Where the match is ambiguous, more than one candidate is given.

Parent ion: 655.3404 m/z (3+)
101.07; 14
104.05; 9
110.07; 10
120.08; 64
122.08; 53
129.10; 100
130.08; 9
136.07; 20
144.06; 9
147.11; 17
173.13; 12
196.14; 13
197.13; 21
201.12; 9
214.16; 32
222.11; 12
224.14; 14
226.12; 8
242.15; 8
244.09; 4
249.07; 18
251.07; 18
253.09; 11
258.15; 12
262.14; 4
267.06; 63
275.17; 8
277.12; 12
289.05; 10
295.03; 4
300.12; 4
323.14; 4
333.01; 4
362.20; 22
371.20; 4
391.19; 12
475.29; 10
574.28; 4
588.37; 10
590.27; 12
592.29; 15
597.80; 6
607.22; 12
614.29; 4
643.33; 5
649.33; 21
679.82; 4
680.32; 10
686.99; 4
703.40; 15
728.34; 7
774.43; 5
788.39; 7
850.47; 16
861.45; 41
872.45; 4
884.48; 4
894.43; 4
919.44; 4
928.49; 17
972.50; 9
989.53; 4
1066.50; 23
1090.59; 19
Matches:
* QLFENNKTQSADILSQK	99%
PTMs: none
Formula: C84H138N24O30
Monoisotopic mass: 1963.0011 Da
Share of listed intensity explained: 48%
Bond coverage: 11 of 16
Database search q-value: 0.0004
Protein match: Uncharacterized protein (GSPATT00037951001, A0CFE5)
Protein positions: 123-139
Organism: Paramecium tetraurelia
Order not shown by the fragments: Q1-L2, F3-K7
Annotation:
a1 101.07
immonium F 120.08
y1-18 129.10
y1 147.11
a2 214.16
b2-18 224.14
b2 242.15
y2-17 258.15
y2 275.17
y3 362.20
b3-18 371.20
y4 475.29
y5 588.37
b5-18 614.29
precursor-18^3 649.33
b12-18^2 679.82
b12-17^2 680.32
y6 703.40
b6-18 728.34
y7 774.43
y8 861.45
y9-17 972.50
y9 989.53
y10 1090.59

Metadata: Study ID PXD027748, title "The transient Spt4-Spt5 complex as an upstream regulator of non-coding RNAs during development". Species: Paramecium tetraurelia. The study examines the role of the Spt4-Spt5 elongation complex in germline non-coding transcription during meiosis in Paramecium tetraurelia. Cells expressing 3xFLAG-tagged Spt4mB or Spt5m, and control cells, were harvested at the start of the sexual cycle, and anti-FLAG pull-downs were analysed by mass spectrometry to identify interacting proteins. The sample: material: whole-cell extract; time: beginning of sexual cycle (meiosis); medium: WGP medium, then starved; extract: anti-FLAG immunoprecipitate. The digesting enzyme was trypsin. Instrument: Q Exactive.